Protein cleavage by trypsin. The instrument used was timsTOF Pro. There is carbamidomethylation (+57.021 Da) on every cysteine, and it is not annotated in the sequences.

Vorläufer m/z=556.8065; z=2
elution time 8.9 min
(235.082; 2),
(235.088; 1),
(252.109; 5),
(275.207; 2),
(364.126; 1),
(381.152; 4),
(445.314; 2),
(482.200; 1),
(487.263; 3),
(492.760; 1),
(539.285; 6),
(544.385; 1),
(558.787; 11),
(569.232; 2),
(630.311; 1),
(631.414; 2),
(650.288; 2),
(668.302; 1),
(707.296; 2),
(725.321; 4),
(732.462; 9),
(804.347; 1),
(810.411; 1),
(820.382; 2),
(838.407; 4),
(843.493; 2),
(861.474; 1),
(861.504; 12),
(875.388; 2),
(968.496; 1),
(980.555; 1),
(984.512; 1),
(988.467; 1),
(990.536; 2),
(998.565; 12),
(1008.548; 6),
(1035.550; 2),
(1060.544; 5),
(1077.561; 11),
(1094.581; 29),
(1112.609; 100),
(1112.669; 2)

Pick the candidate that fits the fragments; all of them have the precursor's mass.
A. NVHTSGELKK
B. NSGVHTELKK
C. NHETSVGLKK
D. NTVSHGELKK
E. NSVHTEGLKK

Best fit: C
The number of matched b and y ions is 4 for A, 4 for B, 14 for C, 4 for D and 6 for E.

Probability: 0.99
Fragment annotation: 275.207 is y2 | 445.314 is y4 | 544.385 is y5 | 631.414 is y6 | 732.462 is y7 | 861.504 is y8 | 998.565 is y9 | 252.109 is b2 | 381.152 is b3 | 482.200 is b4 | 569.232 is b5 | 668.302 is b6 | 725.321 is b7 | 838.407 is b8 | 843.493 is y8-18 | 980.555 is y9-18 | 235.082 is b2-17 | 364.126 is b3-17 | 650.288 is b6-18 | 810.411 is a8 | 1112.609 is precursor